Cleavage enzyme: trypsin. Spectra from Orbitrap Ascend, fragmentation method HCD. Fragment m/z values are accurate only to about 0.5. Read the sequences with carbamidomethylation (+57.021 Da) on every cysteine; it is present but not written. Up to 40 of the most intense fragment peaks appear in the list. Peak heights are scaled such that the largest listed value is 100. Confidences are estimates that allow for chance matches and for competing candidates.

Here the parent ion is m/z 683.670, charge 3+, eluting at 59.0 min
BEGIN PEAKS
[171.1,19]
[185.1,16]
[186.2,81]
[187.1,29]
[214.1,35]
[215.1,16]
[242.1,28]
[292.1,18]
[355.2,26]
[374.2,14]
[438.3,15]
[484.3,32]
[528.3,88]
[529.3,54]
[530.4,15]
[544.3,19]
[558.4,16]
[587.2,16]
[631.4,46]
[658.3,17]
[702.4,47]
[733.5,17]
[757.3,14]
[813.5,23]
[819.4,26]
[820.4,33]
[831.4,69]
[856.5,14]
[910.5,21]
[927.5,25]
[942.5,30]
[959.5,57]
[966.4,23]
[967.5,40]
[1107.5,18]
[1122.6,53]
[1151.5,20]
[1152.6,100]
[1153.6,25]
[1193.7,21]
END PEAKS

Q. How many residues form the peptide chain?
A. 18 amino acid residues.

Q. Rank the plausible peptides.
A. GIVDQSQQAYQEAFEISK[+8.0142]
Certainty: 99%

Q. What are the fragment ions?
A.
171.1 b2
242.1 y2
355.2 y3
484.3 y4
631.4 y5
702.4 y6
813.5 y7-H2O
831.4 y7
856.5 b8
910.5 b9-NH3
927.5 b9
942.5 y8-NH3
959.5 y8
1122.6 y9
1193.7 y10

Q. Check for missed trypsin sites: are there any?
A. Zero.

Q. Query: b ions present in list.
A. b2, b8 and b9.